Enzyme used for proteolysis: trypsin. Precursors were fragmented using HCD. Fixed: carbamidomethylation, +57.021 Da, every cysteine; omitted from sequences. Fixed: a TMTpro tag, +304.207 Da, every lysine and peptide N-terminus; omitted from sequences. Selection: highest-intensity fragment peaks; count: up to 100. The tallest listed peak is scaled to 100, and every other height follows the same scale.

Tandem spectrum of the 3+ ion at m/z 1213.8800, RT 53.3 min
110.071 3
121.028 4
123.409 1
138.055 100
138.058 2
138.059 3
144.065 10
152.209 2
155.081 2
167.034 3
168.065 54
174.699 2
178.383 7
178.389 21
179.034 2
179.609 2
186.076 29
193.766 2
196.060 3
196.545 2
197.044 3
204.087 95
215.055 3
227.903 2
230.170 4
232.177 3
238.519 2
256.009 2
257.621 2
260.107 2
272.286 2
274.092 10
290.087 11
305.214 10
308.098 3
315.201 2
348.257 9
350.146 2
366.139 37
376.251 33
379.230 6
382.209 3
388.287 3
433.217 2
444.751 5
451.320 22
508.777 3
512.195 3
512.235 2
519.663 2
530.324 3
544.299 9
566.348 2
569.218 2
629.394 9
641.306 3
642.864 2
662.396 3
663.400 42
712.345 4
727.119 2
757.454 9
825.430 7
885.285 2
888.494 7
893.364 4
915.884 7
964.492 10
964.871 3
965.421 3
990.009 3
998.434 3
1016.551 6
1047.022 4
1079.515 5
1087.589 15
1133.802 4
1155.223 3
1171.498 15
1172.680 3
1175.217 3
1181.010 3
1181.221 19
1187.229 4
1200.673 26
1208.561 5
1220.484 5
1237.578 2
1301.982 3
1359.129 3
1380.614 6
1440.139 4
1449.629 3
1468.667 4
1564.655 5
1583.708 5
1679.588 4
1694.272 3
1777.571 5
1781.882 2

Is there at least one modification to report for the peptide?
Yes, phosphorylation on S18.

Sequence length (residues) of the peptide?
A total of 28 residues.

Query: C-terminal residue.
The residue is lysine (K).

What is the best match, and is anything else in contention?
APGVQMQAIPEDAVHEDS[+79.9663]GDEDGEDPDK
Match probability: 99%
Runners-up: none

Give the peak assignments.
imm. H	110.07
whole tag	305.21
a1	348.26
b1	376.25
int(PGVQ)	382.21
y1	451.32
int(PEDAV)	512.24
b3	530.32
y2	566.35
b4	629.39
int(PGVQMQ)	641.31
y3	663.40
b5	757.45
b6	888.49
y14-98^2	915.88
y6	964.49
y14^2	964.87
y15-98^2	965.42
b7	1016.55
b17^2	1047.02
y7	1079.52
b8	1087.59
y19-98^2	1171.50
a9	1172.68
precursor-98^3	1181.22
b9	1200.67
y8	1208.56
y19^2	1220.48
y10	1380.61
b25-98^2	1440.14
y11-98	1449.63
y12-98	1564.66
y27-98^2	1583.71

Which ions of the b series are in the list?
b1, b3, b4, b5, b6, b7, b8, b9 and b17.